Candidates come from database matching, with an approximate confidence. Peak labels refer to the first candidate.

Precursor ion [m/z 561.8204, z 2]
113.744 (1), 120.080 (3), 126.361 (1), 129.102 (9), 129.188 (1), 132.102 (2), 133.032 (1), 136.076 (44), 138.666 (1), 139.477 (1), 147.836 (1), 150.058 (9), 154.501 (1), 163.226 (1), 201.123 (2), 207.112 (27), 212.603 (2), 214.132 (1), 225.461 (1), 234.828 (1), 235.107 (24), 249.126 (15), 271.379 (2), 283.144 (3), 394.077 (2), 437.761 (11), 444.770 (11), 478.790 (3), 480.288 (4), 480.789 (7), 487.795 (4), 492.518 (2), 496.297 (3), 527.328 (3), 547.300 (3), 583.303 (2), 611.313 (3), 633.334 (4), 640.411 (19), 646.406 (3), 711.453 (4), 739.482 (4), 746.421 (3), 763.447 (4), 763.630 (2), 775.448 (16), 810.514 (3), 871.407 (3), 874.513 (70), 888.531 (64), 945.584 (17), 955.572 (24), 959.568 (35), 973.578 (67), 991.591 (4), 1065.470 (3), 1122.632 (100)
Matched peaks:
* 150.058 = y1
* 249.126 = y2
* 646.406 = y5
* 775.448 = y6
* 888.531 = y7
* 444.770 = y7++
* 959.568 = y8
* 480.288 = y8++
* 235.107 = b2
* 633.334 = b5
* 746.421 = b6
* 874.513 = b7
* 437.761 = b7++
* 973.578 = b8
* 955.572 = b8-H2O
* 207.112 = a2
* 945.584 = a8
* 1122.632 = parent
* 527.328 = internal-ERLK
* 136.076 = immonium Y
Match: YALERLKVM (prob. 99%)
Modifications: none
Formula: C51H87N13O13S
Monoisotopic mass: 1121.6267 Da
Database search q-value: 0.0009
Observed mass: 1121.626 Da

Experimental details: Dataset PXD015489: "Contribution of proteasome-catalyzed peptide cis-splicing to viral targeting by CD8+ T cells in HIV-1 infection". This one is from Homo sapiens. Take into account that no protease digestion was applied to these peptides. Instrument used: Orbitrap Fusion Lumos.